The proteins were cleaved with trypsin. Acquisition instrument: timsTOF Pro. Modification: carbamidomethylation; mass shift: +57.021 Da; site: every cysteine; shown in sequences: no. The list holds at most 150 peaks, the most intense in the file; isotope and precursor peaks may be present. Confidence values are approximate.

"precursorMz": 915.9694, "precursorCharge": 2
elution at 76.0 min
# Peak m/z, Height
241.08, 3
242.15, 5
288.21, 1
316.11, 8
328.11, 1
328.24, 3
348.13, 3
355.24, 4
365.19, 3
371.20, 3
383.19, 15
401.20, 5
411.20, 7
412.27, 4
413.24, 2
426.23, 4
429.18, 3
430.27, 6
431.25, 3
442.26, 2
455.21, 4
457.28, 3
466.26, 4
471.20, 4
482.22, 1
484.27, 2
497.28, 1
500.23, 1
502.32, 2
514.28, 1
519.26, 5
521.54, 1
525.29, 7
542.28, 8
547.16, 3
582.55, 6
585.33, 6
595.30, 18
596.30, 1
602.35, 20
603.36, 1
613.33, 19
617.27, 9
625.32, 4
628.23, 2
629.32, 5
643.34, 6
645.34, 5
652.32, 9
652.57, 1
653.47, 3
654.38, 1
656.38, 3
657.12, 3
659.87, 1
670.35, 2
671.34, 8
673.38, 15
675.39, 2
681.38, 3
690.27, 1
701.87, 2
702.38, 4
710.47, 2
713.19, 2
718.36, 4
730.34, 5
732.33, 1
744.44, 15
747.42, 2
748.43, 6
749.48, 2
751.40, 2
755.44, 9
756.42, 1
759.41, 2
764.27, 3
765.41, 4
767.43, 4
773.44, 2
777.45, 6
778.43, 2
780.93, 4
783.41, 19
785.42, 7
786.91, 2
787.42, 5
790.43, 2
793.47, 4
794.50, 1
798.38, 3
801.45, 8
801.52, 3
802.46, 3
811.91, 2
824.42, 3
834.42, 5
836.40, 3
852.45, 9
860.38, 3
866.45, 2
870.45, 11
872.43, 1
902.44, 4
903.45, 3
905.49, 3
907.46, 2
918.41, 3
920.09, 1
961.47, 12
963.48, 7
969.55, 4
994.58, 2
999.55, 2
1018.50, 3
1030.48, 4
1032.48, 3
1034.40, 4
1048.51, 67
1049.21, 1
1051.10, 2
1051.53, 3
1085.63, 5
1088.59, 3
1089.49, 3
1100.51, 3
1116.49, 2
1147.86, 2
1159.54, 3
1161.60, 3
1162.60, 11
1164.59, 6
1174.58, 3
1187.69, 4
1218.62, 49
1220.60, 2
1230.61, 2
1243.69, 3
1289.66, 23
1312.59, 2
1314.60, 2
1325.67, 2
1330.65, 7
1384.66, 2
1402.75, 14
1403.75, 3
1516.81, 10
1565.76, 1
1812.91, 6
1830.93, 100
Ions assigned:
602.35 y6
744.44 y8 +AA
801.45 y9 +G
961.47 y10 +C
1048.51 y11 +S
1161.60 y12 +I
1218.62 y13 +G
1289.66 y14 +A
645.34 y14++
1402.75 y15 +L
701.87 y15++
316.11 b3 +EEG
542.28 b5 +IL
613.33 b6 +A
670.35 b7 +G
783.41 b8 +I
870.45 b9 +S
1030.48 b10 +C
412.27 y4-H2O
585.33 y6-NH3
656.38 y7-NH3
241.08 b2-H2O
595.30 b6-H2O
652.32 b7-H2O
765.41 b8-H2O
852.45 b9-H2O
907.46 prec-NH3++
1830.93 prec
242.15 int(LAG)
413.24 int(EGIL)
596.30 b6-H2O iso1
603.36 y6 iso1
802.46 y9 iso1
1403.75 y15 iso1
Putative IDs:
  EEGILAGISCGAATAAALR - near certain
Chemical formula: C76H131N23O27S
Calculated mass: 1829.9305 Da
Precursor error: -3.4 ppm
Bond coverage: 10 of 18
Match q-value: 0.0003